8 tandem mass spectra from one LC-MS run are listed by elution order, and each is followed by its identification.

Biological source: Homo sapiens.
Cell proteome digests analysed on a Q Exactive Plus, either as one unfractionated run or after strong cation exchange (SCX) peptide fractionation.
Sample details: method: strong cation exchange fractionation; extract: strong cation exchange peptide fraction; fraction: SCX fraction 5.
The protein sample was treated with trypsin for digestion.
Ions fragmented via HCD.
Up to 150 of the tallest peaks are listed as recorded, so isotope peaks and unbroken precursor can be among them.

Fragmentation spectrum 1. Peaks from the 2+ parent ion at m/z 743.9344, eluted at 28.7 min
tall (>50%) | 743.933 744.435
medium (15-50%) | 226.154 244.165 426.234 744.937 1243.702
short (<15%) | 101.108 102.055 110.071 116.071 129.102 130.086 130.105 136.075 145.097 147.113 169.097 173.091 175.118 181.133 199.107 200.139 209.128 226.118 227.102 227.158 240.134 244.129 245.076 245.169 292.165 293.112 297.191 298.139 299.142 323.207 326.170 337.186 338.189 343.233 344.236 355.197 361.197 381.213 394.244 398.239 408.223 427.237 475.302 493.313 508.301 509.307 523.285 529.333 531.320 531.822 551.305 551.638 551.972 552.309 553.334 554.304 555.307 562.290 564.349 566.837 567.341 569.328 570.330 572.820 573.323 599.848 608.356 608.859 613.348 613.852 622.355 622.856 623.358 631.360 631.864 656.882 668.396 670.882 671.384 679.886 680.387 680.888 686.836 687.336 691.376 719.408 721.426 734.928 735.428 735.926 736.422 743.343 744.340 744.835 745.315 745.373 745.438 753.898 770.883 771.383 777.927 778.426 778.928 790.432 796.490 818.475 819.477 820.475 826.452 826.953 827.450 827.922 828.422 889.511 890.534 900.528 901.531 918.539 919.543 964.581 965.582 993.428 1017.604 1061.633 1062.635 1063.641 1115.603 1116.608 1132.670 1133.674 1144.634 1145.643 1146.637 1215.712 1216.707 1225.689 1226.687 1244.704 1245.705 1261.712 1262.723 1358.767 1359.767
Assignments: a1 at 101.108; Imm-E at 102.055; y1-H2O at 129.102; y1-NH3 at 130.086; y1-H2O 13C at 130.105; y1 at 147.113; AP internal at 169.097; PE-CO internal at 199.107; AK internal at 200.139; b2-NH3 at 209.128; b2 at 226.154; PE internal at 227.102; b2 13C at 227.158; y2 at 244.165; y2 13C at 245.169; PAK internal at 297.191; PEA internal at 298.139; PEA internal 13C at 299.142; VPE internal at 326.170; b3-H2O at 337.186; b3-H2O 13C at 338.189; y3 at 343.233; y3 13C at 344.236; b3 at 355.197; PPAK internal at 394.244; a4 at 398.239; b4-H2O at 408.223; b4 at 426.234; b4 13C at 427.237; PPAKV internal at 493.313; b10++ at 508.301; b5 at 523.285; y10++ at 531.320; y10++ 13C at 531.822; y11++ at 566.837; y11++ 13C at 567.341; y5 at 569.328; y5 13C at 570.330; b11++ at 572.820; b11++ 13C at 573.323; b12-H2O++ at 613.348; b12++ at 622.355; b12++ 13C at 622.856; b12++ 13C2 at 623.358; y12++ at 631.360; y12++ 13C at 631.864; y6 at 668.396; b13++ at 670.882; b13++ 13C at 671.384; y13++ at 679.886; y13++ 13C at 680.387; y13++ 13C2 at 680.888; b7 at 691.376; prec-H2O++ at 734.928; prec-H2O++ 13C at 735.428; prec-H2O++ 13C2 at 735.926; prec-H2O++ 13C3 at 736.422; prec++ at 743.933; prec++ 13C at 744.435; prec++ 13C2 at 744.937; prec++ 13C3 at 745.438; y7 at 796.490; b9-H2O at 900.528; b9-H2O 13C at 901.531; b9 at 918.539; b9 13C at 919.543; y9 at 964.581; y9 13C at 965.582; y10 at 1061.633; y10 13C at 1062.635; y10 13C2 at 1063.641; y11 at 1132.670; y11 13C at 1133.674; b11 at 1144.634; b11 13C at 1145.643; b11 13C2 at 1146.637; a12 at 1215.712; a12 13C at 1216.707; b12-H2O at 1225.689; b12-H2O 13C at 1226.687; b12 at 1243.702; b12 13C at 1244.704; b12 13C2 at 1245.705; y12 at 1261.712; y12 13C at 1262.723; y13 at 1358.767; y13 13C at 1359.767
Best candidate: KPEAPPAKVPEVPK
How sure: near certain
Next best: -
Matched intensity: 85%

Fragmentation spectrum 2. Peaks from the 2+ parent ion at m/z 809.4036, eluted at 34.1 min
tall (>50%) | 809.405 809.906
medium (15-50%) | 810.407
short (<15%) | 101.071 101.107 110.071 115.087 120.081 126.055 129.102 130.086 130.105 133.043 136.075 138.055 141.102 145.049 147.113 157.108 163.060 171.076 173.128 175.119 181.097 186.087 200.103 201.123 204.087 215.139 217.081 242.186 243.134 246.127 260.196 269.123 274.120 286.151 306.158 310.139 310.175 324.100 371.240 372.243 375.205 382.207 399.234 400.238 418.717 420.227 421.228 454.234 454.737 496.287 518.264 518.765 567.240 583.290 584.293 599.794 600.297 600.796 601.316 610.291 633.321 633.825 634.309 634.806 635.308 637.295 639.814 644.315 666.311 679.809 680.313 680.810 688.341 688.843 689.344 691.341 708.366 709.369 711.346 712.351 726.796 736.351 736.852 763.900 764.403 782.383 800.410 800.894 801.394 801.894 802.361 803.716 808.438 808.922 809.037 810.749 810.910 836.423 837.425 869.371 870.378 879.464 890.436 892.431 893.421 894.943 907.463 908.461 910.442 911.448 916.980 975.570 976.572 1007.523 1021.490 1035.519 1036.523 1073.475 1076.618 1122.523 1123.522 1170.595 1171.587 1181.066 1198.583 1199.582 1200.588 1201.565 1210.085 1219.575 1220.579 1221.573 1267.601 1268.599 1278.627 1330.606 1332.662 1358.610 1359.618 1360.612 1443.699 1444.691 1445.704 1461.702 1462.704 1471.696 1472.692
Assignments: Imm-Q at 101.071; Imm-K at 101.107; y1-H2O at 129.102; y1-NH3 at 130.086; y1-H2O 13C at 130.105; Imm-C(cam) at 133.043; Imm-Y at 136.075; y1 at 147.113; QA internal at 200.103; EL-CO internal at 215.139; y2-H2O at 242.186; EL internal at 243.134; C[+57.0215]I-CO internal at 246.127; y2 at 260.196; b2-NH3 at 269.123; C[+57.0215]I internal at 274.120; b2 at 286.151; PPD internal at 310.139; YC[+57.0215] internal at 324.100; a3 at 371.240; a3 13C at 372.243; b3-NH3 at 382.207; b3 at 399.234; b3 13C at 400.238; b7++ at 418.717; y3 at 420.227; y3 13C at 421.228; b8++ at 454.234; b8++ 13C at 454.737; b4 at 496.287; b9++ at 518.264; b9++ 13C at 518.765; y4 at 583.290; y4 13C at 584.293; b10++ at 599.794; b10++ 13C at 600.297; b10++ 13C2 at 600.796; y10++ at 610.291; PPDQAQ internal at 637.295; b11++ at 679.809; b11++ 13C at 680.313; b11++ 13C2 at 680.810; b6-NH3 at 691.341; b6 at 708.366; b6 13C at 709.369; y5 at 711.346; y5 13C at 712.351; b12++ at 736.351; b12++ 13C at 736.852; y6 at 782.383; prec-NH3++ at 800.894; prec-NH3++ 13C at 801.394; prec-NH3++ 13C2 at 801.894; prec++ at 809.405; prec++ 13C at 809.906; prec++ 13C2 at 810.407; prec++ 13C3 at 810.910; b7 at 836.423; b7 13C at 837.425; a8 at 879.464; b8-NH3 at 890.436; y7-NH3 at 893.421; b8 at 907.463; b8 13C at 908.461; y7 at 910.442; y7 13C at 911.448; a9 at 1007.523; b9 at 1035.519; b9 13C at 1036.523; y9 at 1122.523; y9 13C at 1123.522; a10 at 1170.595; b10 at 1198.583; b10 13C at 1199.582; b10 13C2 at 1200.588; y10-H2O at 1201.565; y10 at 1219.575; y10 13C at 1220.579; y10 13C2 at 1221.573; y11 at 1332.662; b11 at 1358.610; b11 13C at 1359.618; b11 13C2 at 1360.612; y12-H2O at 1443.699; y12-H2O 13C at 1444.691; y12-H2O 13C2 at 1445.704; y12 at 1461.702; y12 13C at 1462.704; b12 at 1471.696; b12 13C at 1472.692
Best candidate: RELPPDQAQYC[+57.0215]IK
How sure: near certain
Next best: -
Matched intensity: 85%

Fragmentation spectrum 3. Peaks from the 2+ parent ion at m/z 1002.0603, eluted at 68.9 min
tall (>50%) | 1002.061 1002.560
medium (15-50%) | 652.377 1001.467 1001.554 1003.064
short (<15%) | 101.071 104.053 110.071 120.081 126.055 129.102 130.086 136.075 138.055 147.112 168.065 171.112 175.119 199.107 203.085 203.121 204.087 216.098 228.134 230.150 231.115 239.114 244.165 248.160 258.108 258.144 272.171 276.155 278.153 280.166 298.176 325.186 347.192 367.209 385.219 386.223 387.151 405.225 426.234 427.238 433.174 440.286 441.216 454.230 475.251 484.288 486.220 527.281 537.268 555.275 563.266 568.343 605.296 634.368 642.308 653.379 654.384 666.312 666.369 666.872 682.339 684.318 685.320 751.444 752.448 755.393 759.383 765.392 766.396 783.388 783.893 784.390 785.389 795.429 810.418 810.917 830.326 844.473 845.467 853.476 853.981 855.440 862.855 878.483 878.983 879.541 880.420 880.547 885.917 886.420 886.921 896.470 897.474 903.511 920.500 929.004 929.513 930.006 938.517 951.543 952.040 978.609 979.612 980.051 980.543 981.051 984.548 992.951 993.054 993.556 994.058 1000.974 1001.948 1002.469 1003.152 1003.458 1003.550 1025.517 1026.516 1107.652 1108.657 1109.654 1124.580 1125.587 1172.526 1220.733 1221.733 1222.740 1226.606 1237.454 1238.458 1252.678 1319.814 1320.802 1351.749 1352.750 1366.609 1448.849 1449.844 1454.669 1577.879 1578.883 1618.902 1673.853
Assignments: Imm-Q at 101.071; Imm-H at 110.071; y1-H2O at 129.102; y1-NH3 at 130.086; y1 at 147.112; a2 at 171.112; b2 at 199.107; VQ internal at 228.134; y2-H2O at 230.150; HT internal at 239.114; y2 at 248.160; QE internal at 258.108; b3-H2O at 280.166; b3 at 298.176; PVQ internal at 325.186; y3-H2O at 367.209; y3 at 385.219; y3 13C at 386.223; QEE internal at 387.151; PAVH internal at 405.225; b4 at 426.234; b4 13C at 427.238; PVQE internal at 454.230; y4 at 484.288; VQEE internal at 486.220; a5 at 527.281; b5-H2O at 537.268; b5 at 555.275; y6-H2O at 634.368; y6 at 652.377; y6 13C at 653.379; y6 13C2 at 654.384; b6-H2O at 666.312; PVQEEV internal at 682.339; b6 at 684.318; b6 13C at 685.320; y7 at 751.444; y7 13C at 752.448; a7 at 755.393; b7 at 783.388; b7 13C at 784.390; b7 13C2 at 785.389; y15-H2O++ at 844.473; y15++ at 853.476; y15++ 13C at 853.981; b16++ at 878.483; b16++ 13C at 878.983; y8 at 879.541; y8 13C at 880.547; b8 at 896.470; b8 13C at 897.474; b17-NH3++ at 920.500; b17++ at 929.004; b17++ 13C at 929.513; b17++ 13C2 at 930.006; y17++ at 951.543; y17++ 13C at 952.040; y9 at 978.609; y9 13C at 979.612; prec-H2O++ at 993.054; prec-H2O++ 13C at 993.556; prec-H2O++ 13C2 at 994.058; prec++ at 1002.061; prec++ 13C at 1002.560; prec++ 13C2 at 1003.064; b9 at 1025.517; b9 13C at 1026.516; y10 at 1107.652; y10 13C at 1108.657; y10 13C2 at 1109.654; b10 at 1124.580; b10 13C at 1125.587; y11 at 1220.733; y11 13C at 1221.733; y11 13C2 at 1222.740; b11 at 1252.678; b12 at 1351.749; b12 13C at 1352.750; y13 at 1448.849; y13 13C at 1449.844; y14 at 1577.879; y14 13C at 1578.883; b15 at 1618.902
Best candidate: TPVQEEVIEVKVPAVHTK
How sure: near certain
Next best: -
Matched intensity: 72%

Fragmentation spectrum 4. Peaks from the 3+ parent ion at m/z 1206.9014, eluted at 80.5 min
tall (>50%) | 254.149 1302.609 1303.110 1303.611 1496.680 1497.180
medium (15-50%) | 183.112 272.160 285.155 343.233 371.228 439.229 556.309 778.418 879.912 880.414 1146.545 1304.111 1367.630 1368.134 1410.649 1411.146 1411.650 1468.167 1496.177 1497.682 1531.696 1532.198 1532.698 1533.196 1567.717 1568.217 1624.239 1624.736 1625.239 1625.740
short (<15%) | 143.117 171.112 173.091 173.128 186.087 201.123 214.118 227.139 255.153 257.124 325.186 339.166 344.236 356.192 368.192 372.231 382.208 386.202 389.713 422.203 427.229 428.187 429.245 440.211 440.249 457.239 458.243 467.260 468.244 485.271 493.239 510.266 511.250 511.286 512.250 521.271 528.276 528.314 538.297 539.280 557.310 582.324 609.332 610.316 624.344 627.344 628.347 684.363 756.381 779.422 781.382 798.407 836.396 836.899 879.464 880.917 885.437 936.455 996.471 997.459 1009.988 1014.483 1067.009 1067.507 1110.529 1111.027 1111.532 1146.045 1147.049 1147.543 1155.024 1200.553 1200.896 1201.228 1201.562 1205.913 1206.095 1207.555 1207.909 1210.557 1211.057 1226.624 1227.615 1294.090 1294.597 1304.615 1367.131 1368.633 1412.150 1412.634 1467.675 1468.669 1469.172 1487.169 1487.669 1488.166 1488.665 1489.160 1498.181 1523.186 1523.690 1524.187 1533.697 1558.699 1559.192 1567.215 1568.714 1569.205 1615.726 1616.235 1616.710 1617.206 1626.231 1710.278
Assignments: AV-CO internal at 143.117; AV internal at 171.112; TA internal at 173.091; a2 at 173.128; b2-H2O at 183.112; NA internal at 186.087; b2 at 201.123; VN internal at 214.118; b3-H2O at 254.149; b3-H2O 13C at 255.153; NAA internal at 257.124; b3 at 272.160; AVN internal at 285.155; GPPS internal at 339.166; a4 at 343.233; a4 13C at 344.236; AVNA internal at 356.192; b4 at 371.228; b4 13C at 372.231; TAVN internal at 386.202; y8++ at 389.713; b5-H2O at 467.260; b5-NH3 at 468.244; b5 at 485.271; y5-NH3 at 510.266; a6 at 528.314; b6-H2O at 538.297; b6-NH3 at 539.280; b6 at 556.309; b6 13C at 557.310; b7-H2O at 609.332; b7-NH3 at 610.316; y6 at 624.344; b7 at 627.344; b7 13C at 628.347; b8 at 684.363; y14++ at 756.381; y8 at 778.418; y8 13C at 779.422; b9-NH3 at 781.382; b9 at 798.407; y15++ at 836.396; y15++ 13C at 836.899; y9 at 879.464; y16++ at 879.912; y16++ 13C at 880.414; y16++ 13C2 at 880.917; b10 at 885.437; y17++ at 936.455; b11-H2O at 996.471; b11-NH3 at 997.459; y18++ at 1009.988; b11 at 1014.483; y19++ at 1067.009; y19++ 13C at 1067.507; y20++ at 1110.529; y20++ 13C at 1111.027; y20++ 13C2 at 1111.532; y21++ at 1146.045; y21++ 13C at 1146.545; y21++ 13C2 at 1147.049; y21++ 13C3 at 1147.543; prec-H2O+++ at 1200.553; prec-H2O+++ 13C at 1200.896; prec-H2O+++ 13C2 at 1201.228; prec-H2O+++ 13C3 at 1201.562; y22++ at 1210.557; y22++ 13C at 1211.057; y12 at 1226.624; y24-NH3++ at 1294.090; y24-NH3++ 13C at 1294.597; y24++ at 1302.609; y24++ 13C at 1303.110; y24++ 13C2 at 1303.611; y24++ 13C3 at 1304.111; y25++ at 1367.131; y25++ 13C at 1367.630; y25++ 13C2 at 1368.134; y25++ 13C3 at 1368.633; y26++ at 1410.649; y26++ 13C at 1411.146; y26++ 13C2 at 1411.650; y26++ 13C3 at 1412.150; y27++ at 1467.675; y27++ 13C at 1468.167; y27++ 13C2 at 1468.669; y27++ 13C3 at 1469.172; y28-H2O++ at 1487.169; y28-H2O++ 13C at 1487.669; y28-H2O++ 13C2 at 1488.166; y28-H2O++ 13C3 at 1488.665; y28++ at 1496.177; y28++ 13C at 1496.680; y28++ 13C2 at 1497.180; y28++ 13C3 at 1497.682; y29-NH3++ at 1523.186; y29-NH3++ 13C at 1523.690; y29-NH3++ 13C2 at 1524.187; y29++ at 1531.696; y29++ 13C at 1532.198; y29++ 13C2 at 1532.698; y29++ 13C3 at 1533.196; y30-NH3++ at 1558.699; y30-NH3++ 13C at 1559.192; y30++ at 1567.215; y30++ 13C at 1567.717; y30++ 13C2 at 1568.217; y30++ 13C3 at 1568.714; y31-NH3++ at 1615.726; y31-NH3++ 13C at 1616.235; y31++ at 1624.239; y31++ 13C at 1624.736; y31++ 13C2 at 1625.239; y31++ 13C3 at 1625.740
Best candidate: VTAVNAAGNSEPSEASNFISC[+57.0215]REPSYTPGPPSAPR isolated at M+1
How sure: very likely
Next best: -
Matched intensity: 89%

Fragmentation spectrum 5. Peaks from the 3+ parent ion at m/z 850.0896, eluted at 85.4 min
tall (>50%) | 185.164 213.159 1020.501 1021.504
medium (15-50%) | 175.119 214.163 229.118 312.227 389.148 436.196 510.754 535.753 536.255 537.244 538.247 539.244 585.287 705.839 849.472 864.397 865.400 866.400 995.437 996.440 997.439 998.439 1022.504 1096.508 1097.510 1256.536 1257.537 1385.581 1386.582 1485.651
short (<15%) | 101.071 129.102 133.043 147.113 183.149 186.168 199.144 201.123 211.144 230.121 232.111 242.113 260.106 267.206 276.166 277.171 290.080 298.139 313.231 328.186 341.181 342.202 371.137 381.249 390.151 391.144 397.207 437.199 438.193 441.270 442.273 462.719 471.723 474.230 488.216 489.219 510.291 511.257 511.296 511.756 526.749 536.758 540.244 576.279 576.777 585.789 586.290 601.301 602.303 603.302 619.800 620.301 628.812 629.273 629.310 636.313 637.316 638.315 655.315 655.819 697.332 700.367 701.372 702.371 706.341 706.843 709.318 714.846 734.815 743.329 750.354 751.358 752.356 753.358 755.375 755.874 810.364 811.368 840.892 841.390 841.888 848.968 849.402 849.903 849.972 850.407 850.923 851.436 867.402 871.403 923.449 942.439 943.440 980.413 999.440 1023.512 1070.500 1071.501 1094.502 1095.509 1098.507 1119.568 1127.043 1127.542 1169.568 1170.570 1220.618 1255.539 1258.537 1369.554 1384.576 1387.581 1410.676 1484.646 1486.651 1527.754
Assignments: Imm-Q at 101.071; y1-H2O at 129.102; Imm-C(cam) at 133.043; y1 at 147.113; b8-H2O++ at 462.719; b8++ at 471.723; b4 at 474.230; y9++ at 510.754; y9++ 13C at 511.257; y9++ 13C2 at 511.756; b9-H2O++ at 526.749; b9++ at 535.753; b9++ 13C at 536.255; b9++ 13C2 at 536.758; b10-H2O++ at 576.279; b10-H2O++ 13C at 576.777; b10++ at 585.287; b10++ 13C at 585.789; b10++ 13C2 at 586.290; b11-H2O++ at 619.800; b11-H2O++ 13C at 620.301; b12-H2O++ at 655.315; b12-H2O++ 13C at 655.819; b13-H2O++ at 705.839; b13-H2O++ 13C at 706.341; b13-H2O++ 13C2 at 706.843; y6 at 709.318; b13++ at 714.846; b14-H2O++ at 755.375; b14-NH3++ at 755.874; y7 at 810.364; y7 13C at 811.368; b7 at 871.403; y8 at 923.449; b8 at 942.439; b8 13C at 943.440; y9 at 1020.501; y9 13C at 1021.504; y9 13C2 at 1022.504; y9 13C3 at 1023.512; b9 at 1070.500; b9 13C at 1071.501; y10 at 1119.568; b10 at 1169.568; b10 13C at 1170.570; y11 at 1220.618; b13-H2O at 1410.676; b14 at 1527.754
Best candidate: ETSRPNWAQVSATVPITSC[+57.0215]SVEK isolated at M+1
How sure: very likely
Next best: -
Matched intensity: 29%

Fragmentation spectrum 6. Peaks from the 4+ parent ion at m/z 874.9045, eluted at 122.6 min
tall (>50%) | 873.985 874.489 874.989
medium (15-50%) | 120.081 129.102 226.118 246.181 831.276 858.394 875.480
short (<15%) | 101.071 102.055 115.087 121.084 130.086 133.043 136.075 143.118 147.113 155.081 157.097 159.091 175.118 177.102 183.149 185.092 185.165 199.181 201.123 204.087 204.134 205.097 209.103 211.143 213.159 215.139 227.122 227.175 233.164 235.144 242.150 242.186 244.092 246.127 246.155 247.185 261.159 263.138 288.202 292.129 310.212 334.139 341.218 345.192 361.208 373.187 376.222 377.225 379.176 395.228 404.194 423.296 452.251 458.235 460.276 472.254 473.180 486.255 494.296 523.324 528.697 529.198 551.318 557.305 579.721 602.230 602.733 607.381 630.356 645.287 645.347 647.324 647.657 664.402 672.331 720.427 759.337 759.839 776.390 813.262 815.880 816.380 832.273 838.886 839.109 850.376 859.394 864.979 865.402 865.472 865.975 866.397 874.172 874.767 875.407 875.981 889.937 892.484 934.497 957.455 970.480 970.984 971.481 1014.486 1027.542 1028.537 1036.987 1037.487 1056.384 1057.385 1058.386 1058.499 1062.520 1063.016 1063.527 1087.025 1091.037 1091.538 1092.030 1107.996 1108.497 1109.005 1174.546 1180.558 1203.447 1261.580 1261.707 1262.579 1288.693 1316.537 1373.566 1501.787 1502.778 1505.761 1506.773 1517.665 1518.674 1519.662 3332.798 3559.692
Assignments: Imm-Q at 101.071; Imm-E at 102.055; Imm-F at 120.081; Imm-F 13C at 121.084; y1-H2O at 129.102; y1-NH3 at 130.086; Imm-C(cam) at 133.043; y1 at 147.113; y2 at 204.134; b2 at 209.103; PLV internal at 310.212; PQF internal at 373.187; PSPL internal at 395.228; PLVI internal at 423.296; SC[+57.0215]PQ internal at 473.180; PSPLV internal at 494.296; b9++ at 528.697; b9++ 13C at 529.198; b10++ at 602.230; b10++ 13C at 602.733; PSPLVI internal at 607.381; y11++ at 645.287; y17+++ at 647.324; y17+++ 13C at 647.657; y13++ at 759.337; y13++ 13C at 759.839; b7-H2O at 813.262; y14++ at 815.880; b7 at 831.276; b7 13C at 832.273; y17++ at 970.480; y17++ 13C at 970.984; y17++ 13C2 at 971.481; b9 at 1056.384; b9 13C at 1057.385; b9 13C2 at 1058.386; y19++ at 1062.520; y19++ 13C at 1063.016; y20++ at 1091.037; y20++ 13C at 1091.538; y20++ 13C2 at 1092.030; y10 at 1174.546; b10 at 1203.447; b11 at 1316.537; b12 at 1373.566; y13 at 1517.665; y13 13C at 1518.674
Best candidate: AHMEDSC[+57.0215]PQFLGPSPLVIPMN[+0.9840]HETDVNFQGK
How sure: very likely
Next best: -
Matched intensity: 33%

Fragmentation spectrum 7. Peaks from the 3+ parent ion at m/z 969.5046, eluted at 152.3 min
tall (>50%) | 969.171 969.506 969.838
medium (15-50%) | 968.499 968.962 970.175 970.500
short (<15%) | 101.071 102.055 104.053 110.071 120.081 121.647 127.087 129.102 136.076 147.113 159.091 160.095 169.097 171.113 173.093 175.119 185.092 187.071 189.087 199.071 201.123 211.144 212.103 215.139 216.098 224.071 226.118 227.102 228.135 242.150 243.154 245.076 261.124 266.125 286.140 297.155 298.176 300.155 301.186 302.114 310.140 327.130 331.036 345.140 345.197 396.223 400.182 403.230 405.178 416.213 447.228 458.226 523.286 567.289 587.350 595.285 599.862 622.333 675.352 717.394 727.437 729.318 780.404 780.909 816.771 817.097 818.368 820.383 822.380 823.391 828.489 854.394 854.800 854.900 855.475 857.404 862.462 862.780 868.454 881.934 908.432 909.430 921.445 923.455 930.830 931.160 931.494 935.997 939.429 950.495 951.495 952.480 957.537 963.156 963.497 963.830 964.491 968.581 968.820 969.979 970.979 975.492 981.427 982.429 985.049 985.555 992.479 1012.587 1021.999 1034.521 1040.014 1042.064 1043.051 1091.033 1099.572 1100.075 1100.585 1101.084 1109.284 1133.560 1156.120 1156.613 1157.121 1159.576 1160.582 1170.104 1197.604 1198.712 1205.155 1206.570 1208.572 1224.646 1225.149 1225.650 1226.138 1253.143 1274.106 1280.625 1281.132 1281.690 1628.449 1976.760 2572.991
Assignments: Imm-Q at 101.071; Imm-E at 102.055; Imm-H at 110.071; y1 at 175.119; a2 at 189.087; b2-H2O at 199.071; DAL internal at 300.155; b3-H2O at 327.130; b3 at 345.140; y3 at 403.230; b4 at 458.226; a5 at 567.289; y5 at 587.350; b5 at 595.285; y10++ at 599.862; b7 at 823.391; y7 at 828.489; b15++ at 854.394; b15++ 13C at 854.900; y24+++ at 930.830; y24+++ 13C at 931.160; y24+++ 13C2 at 931.494; y8 at 957.537; prec-H2O+++ at 963.156; prec-NH3+++ at 963.497; prec-NH3+++ 13C at 963.830; prec+++ at 969.171; prec+++ 13C at 969.506; prec+++ 13C2 at 969.838; prec+++ 13C3 at 970.175; y18++ at 1042.064; y19++ at 1099.572; y19++ 13C at 1100.075; y19++ 13C2 at 1100.585; y19++ 13C3 at 1101.084; y20++ at 1156.120; y20++ 13C at 1156.613; y20++ 13C2 at 1157.121; y10 at 1198.712; y21++ at 1224.646; y21++ 13C at 1225.149; y21++ 13C2 at 1225.650
Best candidate: DTQLHLDDALRGQEDLKEQLAIVER isolated at M+1
How sure: very likely
Next best: -
Matched intensity: 56%

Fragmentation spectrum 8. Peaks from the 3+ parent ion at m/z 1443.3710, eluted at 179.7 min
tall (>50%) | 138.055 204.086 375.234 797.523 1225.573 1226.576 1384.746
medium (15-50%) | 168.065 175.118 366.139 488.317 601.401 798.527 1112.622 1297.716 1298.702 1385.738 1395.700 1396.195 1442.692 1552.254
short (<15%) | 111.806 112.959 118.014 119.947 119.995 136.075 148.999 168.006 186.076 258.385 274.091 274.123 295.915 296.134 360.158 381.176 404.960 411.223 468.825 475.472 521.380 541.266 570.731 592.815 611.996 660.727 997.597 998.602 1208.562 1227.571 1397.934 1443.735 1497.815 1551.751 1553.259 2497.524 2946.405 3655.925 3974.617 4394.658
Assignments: Imm-Y at 136.075; y1 at 175.118; y3 at 375.234; PGPE internal at 381.176; EPAL internal at 411.223; y4 at 488.317; y5 at 601.401; y7 at 797.523; y7 13C at 798.527; y9 at 997.597; y9 13C at 998.602; y10 at 1112.622; b10-NH3 at 1208.562; b10 at 1225.573; b10 13C at 1226.576; b10 13C2 at 1227.571; y12 at 1297.716; y13 at 1384.746; y13 13C at 1385.738; y14 at 1497.815; y29++ at 1551.751; y29++ 13C at 1552.254
Best candidate: KSDLFQDDLYPDTPGPEPALEADEWLSGQDAEPVLISLR isolated at M+1
How sure: very likely
Next best: -
Matched intensity: 58%